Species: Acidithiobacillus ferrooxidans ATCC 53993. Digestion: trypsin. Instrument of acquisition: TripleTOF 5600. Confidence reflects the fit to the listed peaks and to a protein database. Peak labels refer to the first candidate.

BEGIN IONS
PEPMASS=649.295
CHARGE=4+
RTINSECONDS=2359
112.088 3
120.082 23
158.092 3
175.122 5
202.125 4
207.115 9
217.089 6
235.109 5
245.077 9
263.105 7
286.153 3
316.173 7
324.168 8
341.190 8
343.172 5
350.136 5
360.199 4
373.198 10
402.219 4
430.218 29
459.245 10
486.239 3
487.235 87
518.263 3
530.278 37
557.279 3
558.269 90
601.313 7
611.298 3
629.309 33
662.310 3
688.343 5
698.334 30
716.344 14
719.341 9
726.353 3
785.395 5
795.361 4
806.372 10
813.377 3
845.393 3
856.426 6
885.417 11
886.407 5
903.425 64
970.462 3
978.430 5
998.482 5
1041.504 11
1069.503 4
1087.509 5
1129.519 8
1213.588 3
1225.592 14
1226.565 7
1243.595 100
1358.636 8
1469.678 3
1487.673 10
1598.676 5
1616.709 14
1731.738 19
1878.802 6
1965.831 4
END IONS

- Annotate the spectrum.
  y1 +R = 175.12, y4 +GGA = 360.20, y6 +SA = 518.26, y8 +GS = 662.31, y9 +G = 719.34, y10 +S = 806.37, y11 +P = 903.43, y12++ +R = 530.28, y14 +PS = 1243.60, y15 +D = 1358.64, y16 +E = 1487.67, y17 +E = 1616.71, y18 +D = 1731.74, y19 +F = 1878.80, y20 +S = 1965.83, b3 +(+144.10)-GGG = 316.17, b4 +G = 373.20, b5 +G = 430.22, b6 +G = 487.24, b7 +A = 558.27, b8 +A = 629.31, b9 +S = 716.34, b11 +FD = 978.43, y1-NH3 = 158.09, y3-NH3 = 286.15, y4-NH3 = 343.17, y11-H2O = 885.42, y11-NH3 = 886.41, y12-H2O = 1041.50, y13-NH3 = 1129.52, y14-H2O = 1225.59, y14-NH3 = 1226.57, y16-H2O = 1469.68, y17-H2O = 1598.68, b8-H2O = 611.30, b9-H2O = 698.33, b10-H2O = 845.39, a5 = 402.22, a8 = 601.31, a9 = 688.34, DE internal = 245.08, PSR internal = 341.19, SFD internal = 350.14, imm(R-NH3) = 112.09, imm(F) = 120.08

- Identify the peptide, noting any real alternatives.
  (+144.10)-GGGGGGAASFDEEDPSRPSGGSSAGGAR (confidence 99%)

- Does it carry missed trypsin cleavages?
  None.

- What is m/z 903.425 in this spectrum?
  At m/z 903.425: y11, corresponding to the last 11 residues (PSGGSSAGGAR), charge 1+.

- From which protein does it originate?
  Single-stranded DNA-binding protein (DN052_10540, A0A2W1KNE0), residues 111 to 138.

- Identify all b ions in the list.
  b3, b4, b5, b6, b7, b8, b9 and b11.